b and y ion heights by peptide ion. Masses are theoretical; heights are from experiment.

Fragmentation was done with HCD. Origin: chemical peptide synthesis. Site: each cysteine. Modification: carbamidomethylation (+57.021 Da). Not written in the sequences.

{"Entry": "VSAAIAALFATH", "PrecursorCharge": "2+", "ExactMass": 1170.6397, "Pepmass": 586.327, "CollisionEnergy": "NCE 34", "msms": {"156.077": [758, "y1"], "187.108": [368, "b2"], "257.124": [784, "y2"], "258.145": [563, "b3"], "328.162": [538, "y3"], "329.182": [791, "b4"], "330.179": [71, "y6(2+)"], "422.240": [21, "y8(2+)"], "442.266": [102, "b5"], "475.230": [604, "y4"], "513.303": [43, "b6"], "584.340": [30, "b7"], "588.314": [341, "y5"], "659.351": [499, "y6"], "697.424": [9, "b8"], "730.388": [1000, "y7"], "843.472": [372, "y8"], "914.509": [186, "y9"], "915.530": [50, "b10"], "985.547": [146, "y10"], "1072.579": [110, "y11"]}}

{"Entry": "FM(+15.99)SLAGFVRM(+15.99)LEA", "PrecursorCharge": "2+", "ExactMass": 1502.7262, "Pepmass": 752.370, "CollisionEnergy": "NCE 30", "msms": {"219.098": [22, "y2"], "295.111": [1000, "b2"], "332.182": [25, "y3"], "382.143": [646, "b3"], "479.217": [25, "y4"], "495.227": [116, "b4"], "513.266": [58, "b9(2+)"], "566.264": [74, "b5"], "586.783": [134, "b10(2+)"], "623.286": [28, "b6"], "635.318": [274, "y5"], "643.325": [18, "b11(2+)"], "707.846": [41, "b12(2+)"], "734.387": [216, "y6"], "881.455": [113, "y7"], "938.476": [932, "y8"], "1009.514": [904, "y9"], "1025.524": [46, "b9"], "1122.598": [227, "y10"], "1172.559": [24, "b10"], "1209.630": [864, "y11"], "1285.643": [38, "b11"]}}

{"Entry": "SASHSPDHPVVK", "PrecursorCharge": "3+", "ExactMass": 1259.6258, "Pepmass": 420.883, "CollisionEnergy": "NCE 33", "msms": {"147.113": [908, "y1"], "159.076": [501, "b2"], "173.128": [247, "y3(2+)"], "221.655": [404, "y4(2+)"], "246.181": [561, "y2"], "290.184": [229, "y5(2+)"], "345.250": [198, "y3"], "383.167": [142, "b4"], "410.173": [424, "b8(2+)"], "439.740": [350, "y8(2+)"], "442.302": [1000, "y4"], "470.199": [225, "b5"], "508.233": [502, "b10(2+)"], "551.786": [203, "y10(2+)"], "557.767": [146, "b11(2+)"], "587.304": [192, "y11(2+)"], "682.279": [172, "b7"], "791.441": [169, "y7"], "878.473": [343, "y8"]}}

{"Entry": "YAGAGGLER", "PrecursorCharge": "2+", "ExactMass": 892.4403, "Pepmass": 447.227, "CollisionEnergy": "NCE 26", "msms": {"175.119": [28, "y1"], "235.108": [242, "b2"], "266.148": [3, "y5(2+)"], "292.129": [114, "b3"], "301.666": [8, "y6(2+)"], "304.162": [9, "y2"], "330.177": [6, "y7(2+)"], "363.166": [19, "b4"], "365.696": [11, "y8(2+)"], "417.246": [8, "y3"], "474.267": [42, "y4"], "531.289": [253, "y5"], "602.326": [84, "y6"], "659.347": [1000, "y7"], "730.384": [297, "y8"]}}

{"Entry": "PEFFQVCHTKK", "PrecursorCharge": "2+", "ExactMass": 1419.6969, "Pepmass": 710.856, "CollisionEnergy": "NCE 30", "msms": {"147.113": [226, "y1"], "227.103": [1000, "b2"], "275.208": [182, "y2"], "374.171": [488, "b3"], "376.255": [116, "y3"], "450.740": [23, "y7(2+)"], "513.314": [159, "y4"], "521.239": [144, "b4"], "523.232": [30, "b8(2+)"], "597.808": [424, "y9(2+)"], "637.803": [194, "b10(2+)"], "649.298": [121, "b5"], "662.329": [312, "y10(2+)"], "673.345": [348, "y5"], "748.366": [154, "b6"], "772.413": [308, "y6"], "900.472": [355, "y7"], "908.397": [34, "b7"], "1045.456": [76, "b8"], "1047.540": [567, "y8"], "1146.504": [83, "b9"], "1194.609": [674, "y9"], "1274.599": [100, "b10"], "1323.651": [186, "y10"]}}

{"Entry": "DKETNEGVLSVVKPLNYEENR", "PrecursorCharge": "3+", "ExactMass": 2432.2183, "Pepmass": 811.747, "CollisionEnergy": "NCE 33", "msms": {"175.119": [174, "y1"], "244.129": [77, "b2"], "289.162": [80, "y2"], "373.172": [121, "b3"], "474.219": [56, "b4"], "517.749": [106, "y8(2+)"], "581.796": [82, "y9(2+)"], "710.310": [79, "y5"], "824.353": [157, "y6"], "873.395": [74, "b8"], "923.489": [75, "y16(2+)"], "937.437": [126, "y7"], "980.510": [94, "y17(2+)"], "986.479": [114, "b9"], "1034.490": [1000, "y8"], "1095.556": [90, "y19(2+)"], "1162.585": [138, "y9"], "1172.579": [74, "b11"], "1261.654": [144, "y10"]}}

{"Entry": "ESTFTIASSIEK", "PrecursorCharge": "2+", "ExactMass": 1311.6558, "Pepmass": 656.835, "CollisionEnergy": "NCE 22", "msms": {"147.113": [49, "y1"], "217.082": [74, "b2"], "276.155": [59, "y2"], "318.130": [79, "b3"], "389.239": [27, "y3"], "424.740": [8, "y8(2+)"], "465.198": [55, "b4"], "476.271": [116, "y4"], "498.274": [45, "y9(2+)"], "548.798": [89, "y10(2+)"], "563.304": [334, "y5"], "566.246": [64, "b5"], "592.314": [20, "y11(2+)"], "634.341": [1000, "y6"], "679.330": [38, "b6"], "747.425": [577, "y7"], "750.367": [28, "b7"], "837.399": [15, "b8"], "848.472": [784, "y8"], "995.541": [292, "y9"], "1096.589": [174, "y10"], "1166.558": [14, "b11"], "1183.620": [21, "y11"]}}

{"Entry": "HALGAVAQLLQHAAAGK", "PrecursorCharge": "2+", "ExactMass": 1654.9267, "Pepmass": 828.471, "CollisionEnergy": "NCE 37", "msms": {"147.113": [38, "y1"], "204.134": [76, "y2"], "209.103": [1000, "b2"], "275.171": [78, "y3"], "322.187": [125, "b3"], "346.208": [147, "y4"], "374.709": [12, "b8(2+)"], "379.209": [95, "b4"], "417.246": [123, "y5"], "431.251": [19, "b9(2+)"], "450.246": [178, "b5"], "487.793": [14, "b10(2+)"], "549.314": [120, "b6"], "554.305": [230, "y6"], "620.352": [146, "b7"], "655.870": [69, "b13(2+)"], "682.363": [70, "y7"], "691.389": [89, "b14(2+)"], "724.423": [32, "y15(2+)"], "726.907": [14, "b15(2+)"], "748.410": [93, "b8"], "795.447": [67, "y8"], "861.494": [111, "b9"], "908.531": [47, "y9"], "974.578": [65, "b10"], "1036.590": [24, "y10"], "1102.637": [139, "b11"], "1107.627": [94, "y11"], "1206.695": [50, "y12"], "1239.696": [14, "b12"], "1277.732": [20, "y13"], "1310.733": [13, "b13"], "1334.754": [77, "y14"], "1381.770": [6, "b14"], "1447.838": [88, "y15"], "1518.875": [25, "y16"]}}

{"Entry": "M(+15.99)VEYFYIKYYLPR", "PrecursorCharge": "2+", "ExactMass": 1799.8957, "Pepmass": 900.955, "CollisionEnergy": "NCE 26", "msms": {"175.119": [94, "y1"], "247.111": [697, "b2"], "272.172": [585, "y2"], "376.154": [1000, "b3"], "385.256": [384, "y3"], "539.217": [449, "b4"], "548.319": [339, "y4"], "558.316": [43, "y8(2+)"], "631.850": [144, "y9(2+)"], "686.285": [331, "b5"], "711.382": [844, "y5"], "713.382": [574, "y10(2+)"], "777.903": [807, "y11(2+)"], "827.437": [145, "y12(2+)"], "839.477": [875, "y6"], "849.349": [264, "b6"], "952.561": [610, "y7"], "962.433": [138, "b7"], "1115.625": [991, "y8"], "1253.591": [93, "b9"], "1262.693": [730, "y9"], "1416.654": [78, "b10"], "1425.757": [489, "y10"], "1529.739": [77, "b11"], "1554.799": [367, "y11"]}}

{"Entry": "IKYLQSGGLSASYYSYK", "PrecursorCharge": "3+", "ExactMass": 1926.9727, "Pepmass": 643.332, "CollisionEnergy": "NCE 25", "msms": {"147.113": [29, "y1"], "242.186": [121, "b2"], "310.176": [47, "y2"], "362.171": [25, "y5(2+)"], "397.208": [118, "y3"], "405.687": [59, "y6(2+)"], "424.237": [69, "b8(2+)"], "441.206": [64, "y7(2+)"], "480.779": [55, "b9(2+)"], "484.722": [133, "y8(2+)"], "518.334": [49, "b4"], "524.295": [126, "b10(2+)"], "541.264": [54, "y9(2+)"], "559.814": [41, "b11(2+)"], "560.271": [254, "y4"], "603.330": [36, "b12(2+)"], "641.801": [41, "y12(2+)"], "646.392": [80, "b5"], "705.830": [68, "y13(2+)"], "723.335": [344, "y5"], "733.424": [26, "b6"], "762.372": [32, "y14(2+)"], "790.446": [60, "b7"], "810.367": [1000, "y6"], "843.904": [49, "y15(2+)"], "847.467": [432, "b8"], "881.404": [589, "y7"], "907.952": [46, "y16(2+)"], "960.551": [328, "b9"], "968.436": [836, "y8"], "1047.583": [96, "b10"], "1081.520": [28, "y9"], "1138.542": [40, "y10"], "1195.563": [30, "y11"], "1282.595": [31, "y12"]}}

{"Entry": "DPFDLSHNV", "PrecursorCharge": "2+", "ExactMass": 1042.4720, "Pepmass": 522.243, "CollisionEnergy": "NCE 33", "msms": {"118.086": [91, "y1"], "213.087": [826, "b2"], "232.129": [193, "y2"], "360.155": [395, "b3"], "369.188": [644, "y3"], "406.682": [318, "b7(2+)"], "456.220": [562, "y4"], "463.704": [54, "b8(2+)"], "464.730": [358, "y8(2+)"], "475.182": [329, "b4"], "569.304": [387, "y5"], "588.266": [72, "b5"], "675.298": [36, "b6"], "684.331": [1000, "y6"], "812.357": [59, "b7"], "831.400": [775, "y7"], "928.452": [28, "y8"]}}